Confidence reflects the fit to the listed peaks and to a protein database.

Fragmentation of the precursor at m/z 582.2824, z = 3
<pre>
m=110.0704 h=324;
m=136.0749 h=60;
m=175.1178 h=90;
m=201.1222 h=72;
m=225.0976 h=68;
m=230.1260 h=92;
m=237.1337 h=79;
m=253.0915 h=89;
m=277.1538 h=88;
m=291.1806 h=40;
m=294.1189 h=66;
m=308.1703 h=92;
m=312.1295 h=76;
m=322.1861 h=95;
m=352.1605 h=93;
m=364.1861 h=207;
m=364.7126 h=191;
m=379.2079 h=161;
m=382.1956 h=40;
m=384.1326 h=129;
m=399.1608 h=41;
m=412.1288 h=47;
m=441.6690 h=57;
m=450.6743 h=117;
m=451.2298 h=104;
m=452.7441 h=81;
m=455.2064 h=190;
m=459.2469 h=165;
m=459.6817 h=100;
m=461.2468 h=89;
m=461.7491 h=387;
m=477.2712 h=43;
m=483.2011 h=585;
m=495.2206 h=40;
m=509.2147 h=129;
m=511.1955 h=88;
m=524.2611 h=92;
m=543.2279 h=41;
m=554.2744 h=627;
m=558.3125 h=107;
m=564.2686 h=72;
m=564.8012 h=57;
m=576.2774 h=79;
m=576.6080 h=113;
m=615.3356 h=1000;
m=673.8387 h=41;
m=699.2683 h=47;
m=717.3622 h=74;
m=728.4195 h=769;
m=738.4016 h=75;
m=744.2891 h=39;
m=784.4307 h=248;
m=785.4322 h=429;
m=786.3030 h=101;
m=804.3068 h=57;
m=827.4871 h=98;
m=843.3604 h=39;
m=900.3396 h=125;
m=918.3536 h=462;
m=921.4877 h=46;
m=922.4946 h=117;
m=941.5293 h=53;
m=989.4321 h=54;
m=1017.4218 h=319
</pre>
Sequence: SSHSGSSSSNVIGVHFR, confident
Modifications: none
Precursor mass error: -2.0 ppm
Bond coverage: 11 of 16
Residues whose order the peaks leave open: G5-S9
Labelled peaks: 110.0704 (imm(H)); 175.1178 (y(1)); 225.0976 (SH internal); 230.1260 (y(3)(2+)); 237.1337 (VH internal); 294.1189 (b(3)-H2O); 308.1703 (y(5)(2+)); 312.1295 (b(3)); 322.1861 (y(2)); 364.7126 (y(6)(2+)); 399.1608 (b(4)); 450.6743 (b(10)-H2O(2+)); 459.2469 (y(3)); 459.6817 (b(10)(2+)); 509.2147 (b(11)(2+)); 524.2611 (y(15)(3+)); 558.3125 (y(4)); 576.2774 (parent-H2O(3+)); 576.6080 (parent-NH3(3+)); 615.3356 (y(5)); 673.8387 (y(13)(2+)); 699.2683 (b(8)-H2O); 717.3622 (y(14)(2+)); 728.4195 (y(6)); 786.3030 (b(9)-H2O); 804.3068 (b(9)); 827.4871 (y(7)); 900.3396 (b(10)-H2O); 918.3536 (b(10)); 941.5293 (y(8)); 989.4321 (a(11)); 1017.4218 (b(11))

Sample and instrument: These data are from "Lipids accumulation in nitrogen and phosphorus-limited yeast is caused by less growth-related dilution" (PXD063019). The study covers Yarrowia lipolytica and Rhodotorula toruloides. Recorded for this sample: strain: IFO0880; material: cells; method: label-free data-dependent acquisition, Orbitrap Fusion Lumos. Proteolysis was carried out with trypsin. The experiment used HCD for fragmentation.